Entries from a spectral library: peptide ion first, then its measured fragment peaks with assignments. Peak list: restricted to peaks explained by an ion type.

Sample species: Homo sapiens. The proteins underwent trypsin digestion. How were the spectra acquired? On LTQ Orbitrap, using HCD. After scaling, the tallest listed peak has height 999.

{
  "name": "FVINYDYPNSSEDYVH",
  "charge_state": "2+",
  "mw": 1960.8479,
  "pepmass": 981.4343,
  "mz": [1602.624, 1488.592, 1325.527, 1210.499, 1047.437, 1029.434, 898.402, 836.345, 793.299, 630.240, 506.224, 474.273, 393.141, 360.227, 299.136, 278.114, 247.144, 228.133, 219.149, 156.076, 136.075, 120.081, 110.071],
  "y": [186, 166, 345, 313, 999, 61, 53, 81, 83, 85, 91, 81, 114, 100, 49, 138, 479, 156, 354, 155, 86, 139, 49],
  "annotation": ["y(13)", "y(12)", "y(11)", "y(10)", "y(9)", "y(9)-H2O", "b(7)-NH3", "y(7)", "y(13)-NH3++", "internal PNSSED", "internal INYD", "b(4)", "internal NYD", "b(3)", "internal PNS", "internal NY", "b(2)", "internal IN", "a(2)", "y(1)", "immonium Y", "immonium F", "immonium H"]
}
Estimated probability: 99%

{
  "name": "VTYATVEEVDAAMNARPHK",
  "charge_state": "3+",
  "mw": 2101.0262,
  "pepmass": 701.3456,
  "mz": [1110.541, 1001.990, 951.462, 869.931, 861.416, 834.410, 783.887, 734.354, 725.346, 669.830, 518.258, 346.174, 267.148, 201.123, 173.128, 136.075, 129.102, 110.071],
  "y": [435, 451, 999, 739, 267, 958, 252, 810, 213, 277, 272, 340, 226, 496, 666, 637, 134, 132],
  "annotation": ["y(10)", "y(18)++", "y(17)++", "y(16)++", "b(16)++", "y(15)++", "y(14)++", "y(13)++", "y(13)-H2O++", "y(12)++", "b(5)-H2O", "b(3)-H2O", "y(2)-NH3", "b(2)", "a(2)", "immonium Y", "y(1)-H2O", "immonium H"]
}
Estimated probability: 99%

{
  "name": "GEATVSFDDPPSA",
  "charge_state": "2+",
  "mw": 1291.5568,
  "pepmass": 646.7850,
  "mz": [922.381, 904.369, 835.350, 817.339, 748.314, 527.247, 486.220, 465.164, 458.224, 440.214, 430.230, 371.192, 359.155, 353.181, 341.145, 282.145, 274.139, 258.108, 256.128, 187.070, 177.086, 159.076, 120.080],
  "y": [43, 37, 32, 32, 28, 51, 77, 37, 44, 169, 37, 999, 94, 150, 210, 54, 230, 139, 30, 186, 54, 105, 77],
  "annotation": ["b(9)", "b(9)-H2O", "y(8)", "y(8)-H2O", "y(7)", "b(6)-H2O", "y(5)", "internal SFDD", "b(5)", "b(5)-H2O", "a(5)", "y(4)", "b(4)", "y(4)-H2O", "b(4)-H2O", "internal PPS", "y(3)", "b(3)", "y(3)-H2O", "b(2)", "y(2)", "a(2)", "immonium F"]
}
Estimated probability: 99%